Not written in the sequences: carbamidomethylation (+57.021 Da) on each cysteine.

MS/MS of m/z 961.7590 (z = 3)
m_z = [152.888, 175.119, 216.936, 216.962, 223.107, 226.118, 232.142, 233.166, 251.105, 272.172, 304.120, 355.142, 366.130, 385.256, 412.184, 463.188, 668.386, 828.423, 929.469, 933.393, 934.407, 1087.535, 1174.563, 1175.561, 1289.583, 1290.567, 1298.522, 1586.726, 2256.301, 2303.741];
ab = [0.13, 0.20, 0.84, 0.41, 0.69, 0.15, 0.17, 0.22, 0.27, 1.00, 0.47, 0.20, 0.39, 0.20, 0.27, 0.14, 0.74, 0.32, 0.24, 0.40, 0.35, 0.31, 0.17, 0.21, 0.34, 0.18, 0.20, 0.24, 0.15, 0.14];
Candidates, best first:
1) SYDPPCPGHWTPGAADSGTTCPWLPR [very strong]
Modifications: only the fixed ones | Calculated monoisotopic mass: 2882.2541 Da | Precursor mass error: +0.4 ppm | Explained intensity: 62% | Backbone bonds with an ion: 13 of 25 | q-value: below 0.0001 | Source protein: Nucleolar protein 3 (NOL3, F1MVS4) | Residues: 104-129 | Neutral mass: 2882.255 Da | Order not shown by the fragments: S1-Y2, P5-T11, P12-A15, G18-T19, P22-W23
Ion assignments: {"175.119": "y1", "272.172": "y2", "385.256": "y3", "668.386": "y5", "828.423": "y6", "929.469": "y7", "1087.535": "y9", "1174.563": "y10", "1289.583": "y11", "251.105": "b2", "366.130": "b3", "463.188": "b4", "1298.522": "b11", "223.107": "a2", "226.118": "PGA internal", "355.142": "PPC internal", "412.184": "PGAAD internal", "1175.561": "y10 isotope"}

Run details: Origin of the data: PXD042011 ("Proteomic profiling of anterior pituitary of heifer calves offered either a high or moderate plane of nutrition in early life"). Sample from Bos taurus. Experimental condition: material: anterior pituitary; time: 21 weeks of age. The protease used was trypsin. Fragmentation: HCD; instrument: Q Exactive HF.